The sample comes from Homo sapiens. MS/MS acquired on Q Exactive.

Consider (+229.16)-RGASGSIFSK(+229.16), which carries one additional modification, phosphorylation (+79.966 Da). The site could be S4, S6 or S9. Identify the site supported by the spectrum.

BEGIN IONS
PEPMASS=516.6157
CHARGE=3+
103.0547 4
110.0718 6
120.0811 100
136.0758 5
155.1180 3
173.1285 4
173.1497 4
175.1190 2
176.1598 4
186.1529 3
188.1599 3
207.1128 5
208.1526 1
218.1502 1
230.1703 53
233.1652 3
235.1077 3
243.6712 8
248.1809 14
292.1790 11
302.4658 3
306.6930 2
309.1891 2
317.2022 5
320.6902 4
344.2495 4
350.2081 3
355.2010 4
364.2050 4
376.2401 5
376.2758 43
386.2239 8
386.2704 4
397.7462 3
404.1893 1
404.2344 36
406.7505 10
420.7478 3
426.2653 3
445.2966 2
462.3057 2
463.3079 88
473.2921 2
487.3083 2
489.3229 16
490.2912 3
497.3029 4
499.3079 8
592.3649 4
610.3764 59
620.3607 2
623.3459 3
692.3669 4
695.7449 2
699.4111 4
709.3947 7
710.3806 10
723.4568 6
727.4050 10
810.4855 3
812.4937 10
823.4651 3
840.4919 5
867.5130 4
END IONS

Placement on S4 fits y(5) at 810.4855 and y(6) at 867.5130; placement on S6 does not. Ion(s) y(2) at 463.3079, y(3) at 610.3764 and y(4) at 723.4568: match for S4, no match for S9. Result: site S4, (+229.16)-RGAS(+79.97)GSIFSK(+229.16).

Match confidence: very high, 99%
Peaks accounted for:
120.0811	F immonium
207.1128	FS-CO internal
230.1703	whole tag
235.1077	FS internal
292.1790	b(4)-H3PO4^2+
320.6902	b(5)-H3PO4^2+
364.2050	b(6)-H3PO4^2+
376.2758	y(1)
386.2704	b(1)
404.1893	b(6)-H2O^2+
420.7478	b(7)-H3PO4^2+
426.2653	b(2)-NH3
445.2966	y(2)-H2O
463.3079	y(2)
497.3029	b(3)-NH3
592.3649	y(3)-H2O
610.3764	y(3)
723.4568	y(4)
727.4050	b(6)-H3PO4
810.4855	y(5)
840.4919	b(7)-H3PO4
867.5130	y(6)